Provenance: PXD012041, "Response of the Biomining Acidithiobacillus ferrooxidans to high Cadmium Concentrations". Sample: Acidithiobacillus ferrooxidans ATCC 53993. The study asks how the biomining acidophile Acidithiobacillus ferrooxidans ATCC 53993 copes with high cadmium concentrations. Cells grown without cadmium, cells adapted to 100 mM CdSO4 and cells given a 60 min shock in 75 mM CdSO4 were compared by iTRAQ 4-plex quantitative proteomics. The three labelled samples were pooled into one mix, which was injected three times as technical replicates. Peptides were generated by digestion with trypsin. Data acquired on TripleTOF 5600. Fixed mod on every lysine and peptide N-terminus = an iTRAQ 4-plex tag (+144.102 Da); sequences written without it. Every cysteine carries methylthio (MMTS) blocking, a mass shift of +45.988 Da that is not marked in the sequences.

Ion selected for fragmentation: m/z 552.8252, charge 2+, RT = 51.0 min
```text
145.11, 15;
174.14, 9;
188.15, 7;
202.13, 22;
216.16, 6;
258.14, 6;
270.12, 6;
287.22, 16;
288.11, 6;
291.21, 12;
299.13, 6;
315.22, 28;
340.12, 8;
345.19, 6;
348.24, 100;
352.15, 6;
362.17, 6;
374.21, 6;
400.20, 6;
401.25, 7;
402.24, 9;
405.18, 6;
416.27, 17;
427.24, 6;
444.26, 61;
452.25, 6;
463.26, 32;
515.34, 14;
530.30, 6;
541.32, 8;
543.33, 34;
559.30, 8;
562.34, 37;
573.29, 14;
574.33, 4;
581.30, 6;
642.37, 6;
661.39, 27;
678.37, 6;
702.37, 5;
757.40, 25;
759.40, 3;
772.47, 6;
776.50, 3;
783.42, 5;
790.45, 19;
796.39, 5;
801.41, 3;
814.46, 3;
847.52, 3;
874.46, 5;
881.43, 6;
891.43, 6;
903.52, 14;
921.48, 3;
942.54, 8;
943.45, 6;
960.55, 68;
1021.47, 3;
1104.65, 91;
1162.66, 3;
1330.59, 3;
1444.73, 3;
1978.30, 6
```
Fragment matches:
348.24,y2
1104.65,precursor
444.26,b3
562.34,y4
543.33,b4
463.26,y3
315.22,b2
661.39,y5
790.45,y6
416.27,a3
287.22,a2
515.34,a4
903.52,y7
291.21,y1
Leading candidate: GLEVVDGK
Confidence: 99%
Mass error: -6.5 ppm; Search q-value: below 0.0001; Organism: Acidithiobacillus ferrooxidans; Order not fixed by the main ion series: none